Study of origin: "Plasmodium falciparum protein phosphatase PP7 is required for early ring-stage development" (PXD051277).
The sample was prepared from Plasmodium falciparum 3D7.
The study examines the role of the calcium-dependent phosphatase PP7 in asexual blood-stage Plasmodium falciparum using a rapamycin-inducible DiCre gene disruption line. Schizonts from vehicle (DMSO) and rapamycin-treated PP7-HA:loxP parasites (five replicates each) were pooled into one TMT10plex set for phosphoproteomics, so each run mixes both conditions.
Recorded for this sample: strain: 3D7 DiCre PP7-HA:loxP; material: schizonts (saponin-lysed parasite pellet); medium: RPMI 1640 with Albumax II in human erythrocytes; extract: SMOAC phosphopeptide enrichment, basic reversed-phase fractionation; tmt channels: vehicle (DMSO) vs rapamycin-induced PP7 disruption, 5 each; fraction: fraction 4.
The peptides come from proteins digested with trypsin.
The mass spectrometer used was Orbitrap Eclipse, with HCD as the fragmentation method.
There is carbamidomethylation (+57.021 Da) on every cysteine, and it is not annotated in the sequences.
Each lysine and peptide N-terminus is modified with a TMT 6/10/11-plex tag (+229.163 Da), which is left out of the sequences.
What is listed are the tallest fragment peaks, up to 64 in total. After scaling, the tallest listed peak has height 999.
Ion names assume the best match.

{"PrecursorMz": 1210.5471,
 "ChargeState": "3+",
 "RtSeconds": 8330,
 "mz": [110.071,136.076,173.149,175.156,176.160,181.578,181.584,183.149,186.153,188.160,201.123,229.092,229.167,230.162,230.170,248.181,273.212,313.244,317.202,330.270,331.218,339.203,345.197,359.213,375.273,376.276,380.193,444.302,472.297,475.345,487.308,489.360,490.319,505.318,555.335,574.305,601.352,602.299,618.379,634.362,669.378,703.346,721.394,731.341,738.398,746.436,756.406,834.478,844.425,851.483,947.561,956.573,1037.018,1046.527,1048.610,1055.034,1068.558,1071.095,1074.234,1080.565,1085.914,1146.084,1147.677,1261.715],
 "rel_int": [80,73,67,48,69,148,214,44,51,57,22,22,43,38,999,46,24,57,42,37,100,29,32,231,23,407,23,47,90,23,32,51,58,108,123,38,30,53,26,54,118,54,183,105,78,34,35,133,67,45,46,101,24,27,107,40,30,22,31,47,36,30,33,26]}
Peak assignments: 376.276 -> y_1 +K, 505.318 -> y_2 +E, 634.362 -> y_3 +E, 721.394 -> y_4 +S, 834.478 -> y_5 +L, 947.561 -> y_6 +I, 1048.610 -> y_7 +T, 1147.677 -> y_8 +V, 1261.715 -> y_9 +N, 359.213 -> b_1 +E, 472.297 -> b_2 +L, 487.308 -> y_2-H2O, 555.335 -> b_3-H3PO4, 669.378 -> b_4-H3PO4, 331.218 -> a_1, 444.302 -> a_2, 230.170 -> cleaved tag
Peptide: ELT[Phospho]NS[Phospho]LCS[Phospho]NKS[Phospho]QNNNVTILSEEK (likely, 80%); alternatively anything else (unlikely, 20%)
Precursor neutral mass: 3628.619 Da